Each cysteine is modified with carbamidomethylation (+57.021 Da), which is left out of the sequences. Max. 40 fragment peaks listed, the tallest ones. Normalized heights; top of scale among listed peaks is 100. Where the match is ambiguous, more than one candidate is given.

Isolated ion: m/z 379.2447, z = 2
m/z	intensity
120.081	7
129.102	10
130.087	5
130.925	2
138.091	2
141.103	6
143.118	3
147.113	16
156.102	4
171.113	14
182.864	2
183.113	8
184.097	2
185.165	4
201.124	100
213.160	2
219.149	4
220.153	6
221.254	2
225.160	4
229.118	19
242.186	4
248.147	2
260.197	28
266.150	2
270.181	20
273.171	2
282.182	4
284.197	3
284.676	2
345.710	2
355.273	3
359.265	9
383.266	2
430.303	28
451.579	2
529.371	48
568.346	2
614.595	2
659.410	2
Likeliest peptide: DLVAVLK
P(correct): 0.99
Mods: none; Chemical formula: C35H64N8O10; Backbone bonds with an ion: 5 of 6; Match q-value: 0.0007; From protein: Eukaryotic translation initiation factor 4B (TIF3, P34167); Location: 159-165; Organism: Saccharomyces cerevisiae; Order taken from the database: D1-L2
Fragment matches: y1-H2O = 129.102; y1-NH3 = 130.087; internal VA-CO = 143.118; y1 = 147.113; internal VA = 171.113; internal LV-CO = 185.165; a2 = 201.124; internal LV = 213.160; b2 = 229.118; y2-H2O = 242.186; y2 = 260.197; internal VAV = 270.181; internal LVA = 284.197; y3 = 359.265; internal LVAV = 383.266; y4 = 430.303; y5 = 529.371

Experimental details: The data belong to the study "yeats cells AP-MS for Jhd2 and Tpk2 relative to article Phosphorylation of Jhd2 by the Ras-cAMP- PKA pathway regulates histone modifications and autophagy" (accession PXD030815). Sample from Saccharomyces cerevisiae. Experimental condition: material: affinity-purified protein complexes from cell lysate; medium: YPD rich medium; time: grown to OD600 1.0; extract: anti-FLAG or IgG bead affinity purification, on-bead trypsin digest. Digestion: trypsin. Mass spectrometer: Q Exactive HF. Fragmentation method: HCD.